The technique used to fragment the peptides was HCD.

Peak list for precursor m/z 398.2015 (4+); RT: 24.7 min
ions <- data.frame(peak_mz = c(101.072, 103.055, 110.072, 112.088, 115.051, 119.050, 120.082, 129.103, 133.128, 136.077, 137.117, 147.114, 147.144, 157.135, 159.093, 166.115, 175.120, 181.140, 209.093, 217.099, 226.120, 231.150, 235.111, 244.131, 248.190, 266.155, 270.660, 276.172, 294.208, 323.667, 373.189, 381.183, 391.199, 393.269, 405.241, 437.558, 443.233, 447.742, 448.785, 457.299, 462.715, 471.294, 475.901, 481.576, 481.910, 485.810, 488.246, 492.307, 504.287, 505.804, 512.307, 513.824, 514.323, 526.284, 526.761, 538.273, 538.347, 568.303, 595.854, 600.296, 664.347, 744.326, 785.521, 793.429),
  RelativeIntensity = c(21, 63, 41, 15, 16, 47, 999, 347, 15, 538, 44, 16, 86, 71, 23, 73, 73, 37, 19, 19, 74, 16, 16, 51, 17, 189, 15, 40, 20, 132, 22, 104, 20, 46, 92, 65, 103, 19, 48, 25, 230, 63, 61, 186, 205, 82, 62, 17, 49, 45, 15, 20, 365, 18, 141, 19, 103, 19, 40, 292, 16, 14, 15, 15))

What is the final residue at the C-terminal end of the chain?
It is arginine (R).

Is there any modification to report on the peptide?
No, none.

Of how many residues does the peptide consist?
The peptide is 12 residues long.

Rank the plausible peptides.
{"FDKFKYDDAERR": 0.99}

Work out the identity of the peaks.
y1 at 175.120, y2(2+) at 166.115, y4(2+) at 266.155, y5(2+) at 323.667, y6(2+) at 381.183, y7(2+) at 462.715, y8(2+) at 526.761, y9(2+) at 600.296, y10(2+) at 664.347, y10(3+) at 443.233, y11(3+) at 481.576, b3 at 391.199, b4 at 538.273, y6-NH3 at 744.326, b3-H2O at 373.189, a2 at 235.111, DK internal at 244.131, KF internal at 276.172, imm R-NH3 at 112.088, imm F at 120.082, imm Y at 136.077, y11(3+) 13C at 481.910